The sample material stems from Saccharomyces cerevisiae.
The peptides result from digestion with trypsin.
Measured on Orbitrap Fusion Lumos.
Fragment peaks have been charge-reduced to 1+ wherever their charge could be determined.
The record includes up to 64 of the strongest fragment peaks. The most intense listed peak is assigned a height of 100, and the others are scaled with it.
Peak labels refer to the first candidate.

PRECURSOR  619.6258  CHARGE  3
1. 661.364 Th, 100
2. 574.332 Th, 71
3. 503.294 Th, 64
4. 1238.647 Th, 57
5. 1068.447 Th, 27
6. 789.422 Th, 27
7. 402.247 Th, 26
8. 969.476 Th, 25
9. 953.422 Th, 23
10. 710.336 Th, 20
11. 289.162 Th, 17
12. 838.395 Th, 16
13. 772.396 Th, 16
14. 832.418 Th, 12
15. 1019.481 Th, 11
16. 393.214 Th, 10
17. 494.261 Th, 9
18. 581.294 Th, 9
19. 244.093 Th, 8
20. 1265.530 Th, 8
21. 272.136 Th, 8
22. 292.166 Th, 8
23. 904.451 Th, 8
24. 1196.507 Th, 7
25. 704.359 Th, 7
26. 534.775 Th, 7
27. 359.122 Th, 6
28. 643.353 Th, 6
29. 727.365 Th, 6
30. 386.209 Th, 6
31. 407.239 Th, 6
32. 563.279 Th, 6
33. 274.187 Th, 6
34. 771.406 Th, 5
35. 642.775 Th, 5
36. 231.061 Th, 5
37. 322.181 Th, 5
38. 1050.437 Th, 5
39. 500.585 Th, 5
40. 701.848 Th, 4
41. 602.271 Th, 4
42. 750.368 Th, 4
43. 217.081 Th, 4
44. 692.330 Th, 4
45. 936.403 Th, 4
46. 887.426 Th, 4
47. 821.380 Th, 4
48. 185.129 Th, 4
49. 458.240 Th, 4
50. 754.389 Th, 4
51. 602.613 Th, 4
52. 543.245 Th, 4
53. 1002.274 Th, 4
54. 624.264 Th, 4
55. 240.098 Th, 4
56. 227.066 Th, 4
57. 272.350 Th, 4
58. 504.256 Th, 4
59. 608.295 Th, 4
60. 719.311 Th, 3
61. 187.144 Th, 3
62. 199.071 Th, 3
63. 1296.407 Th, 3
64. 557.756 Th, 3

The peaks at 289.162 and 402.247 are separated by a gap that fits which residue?
A gap of 113.085 fits leucine or isoleucine (L/I), residue mass 113.084.

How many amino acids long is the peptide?
Its length is 16 residues.

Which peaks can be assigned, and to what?
mz,ion
289.162,y(2) +NR
402.247,y(3) +I
503.294,y(4) +T
574.332,y(5) +A
661.364,y(6) +S
789.422,y(7) +Q
904.451,y(8) +D
1019.481,y(9) +D
292.166,b(2) +KY
393.214,b(3) +T
494.261,b(4) +T
581.294,b(5) +S
710.336,b(6) +E
838.395,b(7) +Q
953.422,b(8) +D
1068.447,b(9) +D
1196.507,b(10) +Q
272.136,y(2)-17
643.353,y(6)-18
322.181,y(6)-18^2
771.406,y(7)-18
772.396,y(7)-17
386.209,y(7)-18^2
887.426,y(8)-17
563.279,b(5)-18
692.330,b(6)-18
936.403,b(8)-17
1050.437,b(9)-18
1265.530,b(11)-18
719.311,b(13)-18^2
199.071,internal-SE-18
217.081,internal-SE
231.061,internal-DD
244.093,internal-QD
359.122,internal-QDD

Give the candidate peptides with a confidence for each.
{"KYTTSEQDDQSATINR": 0.99}